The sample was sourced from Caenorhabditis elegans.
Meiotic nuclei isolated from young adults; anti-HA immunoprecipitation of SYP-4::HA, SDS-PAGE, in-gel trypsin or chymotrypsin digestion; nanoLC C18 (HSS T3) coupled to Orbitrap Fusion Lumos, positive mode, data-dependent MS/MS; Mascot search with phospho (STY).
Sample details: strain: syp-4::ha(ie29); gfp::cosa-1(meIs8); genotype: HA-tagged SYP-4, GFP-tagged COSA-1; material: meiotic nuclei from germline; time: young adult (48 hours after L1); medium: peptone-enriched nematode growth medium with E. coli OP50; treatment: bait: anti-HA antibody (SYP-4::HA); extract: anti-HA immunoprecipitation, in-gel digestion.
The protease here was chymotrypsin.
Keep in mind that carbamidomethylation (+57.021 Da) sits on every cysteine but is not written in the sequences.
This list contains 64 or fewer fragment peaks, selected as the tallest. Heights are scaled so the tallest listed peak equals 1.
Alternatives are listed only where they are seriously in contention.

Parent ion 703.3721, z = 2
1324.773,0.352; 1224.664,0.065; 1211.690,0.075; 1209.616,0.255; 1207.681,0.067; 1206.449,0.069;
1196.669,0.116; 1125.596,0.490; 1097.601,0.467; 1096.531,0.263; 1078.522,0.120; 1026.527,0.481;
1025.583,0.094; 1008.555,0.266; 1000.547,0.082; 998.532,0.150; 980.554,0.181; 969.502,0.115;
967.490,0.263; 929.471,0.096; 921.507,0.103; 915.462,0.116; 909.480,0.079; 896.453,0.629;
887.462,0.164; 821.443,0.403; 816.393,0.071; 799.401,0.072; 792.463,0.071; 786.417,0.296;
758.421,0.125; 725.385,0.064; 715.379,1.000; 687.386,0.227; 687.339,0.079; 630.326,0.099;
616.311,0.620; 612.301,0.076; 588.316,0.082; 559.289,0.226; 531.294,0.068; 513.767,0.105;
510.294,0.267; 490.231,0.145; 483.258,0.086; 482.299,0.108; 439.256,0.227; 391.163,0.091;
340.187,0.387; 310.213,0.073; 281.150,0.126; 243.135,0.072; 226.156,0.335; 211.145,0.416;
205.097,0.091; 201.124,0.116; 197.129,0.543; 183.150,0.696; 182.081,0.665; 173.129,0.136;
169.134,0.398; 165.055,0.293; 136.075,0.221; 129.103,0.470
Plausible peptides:
1. VPIEAPKGEFGVY	0.99
Modifications: none
Calculated monoisotopic mass: 1404.7289 Da
Error: +0.5 ppm
Precursor neutral mass: 1404.730 Da
Peak assignments: Y immonium 136.075, a2 169.134, y1 182.081, b2 197.129, y2 281.150, b3 310.213, int PIE 340.187, int GEFG 391.163, b4 439.256, a5 482.299, b5 510.294, int PKGEF 559.289, int PKGEFG 616.311, b8 792.463, y7 799.401, y8 896.453, b9 921.507, y9 967.490, y10-H2O 1078.522, y10 1096.531, a11 1097.601, b11 1125.596, a12 1196.669, y11 1209.616, b12 1224.664